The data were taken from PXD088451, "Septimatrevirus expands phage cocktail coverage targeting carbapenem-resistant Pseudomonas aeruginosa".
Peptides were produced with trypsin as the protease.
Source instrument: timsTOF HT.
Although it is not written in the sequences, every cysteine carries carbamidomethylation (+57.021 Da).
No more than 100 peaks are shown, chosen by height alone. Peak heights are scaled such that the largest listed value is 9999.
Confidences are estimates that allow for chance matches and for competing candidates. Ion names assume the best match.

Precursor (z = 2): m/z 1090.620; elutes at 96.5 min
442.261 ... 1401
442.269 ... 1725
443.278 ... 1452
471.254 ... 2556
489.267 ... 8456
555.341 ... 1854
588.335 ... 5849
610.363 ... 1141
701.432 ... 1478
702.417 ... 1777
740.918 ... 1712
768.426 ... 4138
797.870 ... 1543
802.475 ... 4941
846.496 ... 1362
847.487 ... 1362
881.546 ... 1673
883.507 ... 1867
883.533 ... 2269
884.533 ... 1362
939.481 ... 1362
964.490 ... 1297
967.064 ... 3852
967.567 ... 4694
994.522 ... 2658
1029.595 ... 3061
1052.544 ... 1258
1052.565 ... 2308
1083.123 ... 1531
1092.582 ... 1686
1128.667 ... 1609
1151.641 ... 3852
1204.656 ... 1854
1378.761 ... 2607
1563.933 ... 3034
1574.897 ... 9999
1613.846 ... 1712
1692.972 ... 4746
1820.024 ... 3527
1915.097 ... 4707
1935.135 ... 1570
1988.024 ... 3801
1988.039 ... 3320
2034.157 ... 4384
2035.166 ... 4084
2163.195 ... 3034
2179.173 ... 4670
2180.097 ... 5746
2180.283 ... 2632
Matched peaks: y_4 489.27 | y_5 +V 588.34 | y_6 +I 701.43 | y_7 +T 802.48 | y_10 +AGV 1029.60 | y_11 +V 1128.67 | b_6 610.36 | b_8 +SA 768.43 | b_10 +GN 939.48 | b_11 +L 1052.57 | b_12 +V 1151.64 | b_15 +AGV 1378.76 | b_19 1820.02 | b_21 +LT 2034.16 | y_4-H2O 471.25 | y_8-H2O 883.53 | b_13-H2O 1204.66 | b_17-H2O 1574.90 | b_20-H2O 1915.10 | int TIVQ 442.27 | y_8-H2O+i 884.53 | b_21+i 2035.17
Assignment: ISLPAQSAGNLVAGVTIVQLTQ, probability 99%
Share of listed intensity explained: 53%
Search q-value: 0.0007
Protein match: Virion protein (A0A6M4B7P5)
Location: 190-211